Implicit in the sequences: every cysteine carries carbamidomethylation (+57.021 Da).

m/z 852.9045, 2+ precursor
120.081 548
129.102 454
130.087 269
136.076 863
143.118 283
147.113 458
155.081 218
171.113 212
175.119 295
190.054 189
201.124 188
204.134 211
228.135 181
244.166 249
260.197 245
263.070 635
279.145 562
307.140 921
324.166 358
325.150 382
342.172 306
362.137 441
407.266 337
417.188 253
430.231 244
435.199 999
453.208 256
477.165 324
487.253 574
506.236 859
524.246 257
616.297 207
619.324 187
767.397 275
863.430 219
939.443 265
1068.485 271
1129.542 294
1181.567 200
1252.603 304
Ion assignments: 129.102 -> y1-H2O, 130.087 -> y1-NH3, 147.113 -> y1, 204.134 -> y2, 263.070 -> b2, 362.137 -> b3, 430.231 -> y4, 477.165 -> b4, 487.253 -> y5, 616.297 -> y6, 1129.542 -> y11
Ranked matches:
  M(ox)DVDVGDIDIEGPEGK - 90%
Formula: C70H113N17O30S; Calculated monoisotopic mass: 1703.7560 Da; Precursor mass error: +22.5 ppm; Protein match: AHNAK nucleoprotein (AHNAK, A0ABI8ARF9); Observed mass: 1703.794 Da; Order taken from the database: M1-D2, G6-I10, P13-E14

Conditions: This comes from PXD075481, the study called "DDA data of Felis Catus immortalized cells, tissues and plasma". The biological source of the sample is Felis catus. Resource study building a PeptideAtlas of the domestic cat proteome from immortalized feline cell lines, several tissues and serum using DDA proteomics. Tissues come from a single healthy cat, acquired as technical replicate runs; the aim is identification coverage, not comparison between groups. The sample: material: brain tissue; health: healthy. Proteolysis was carried out with trypsin. The mass spectrometer used was Q Exactive HF, with HCD as the fragmentation method.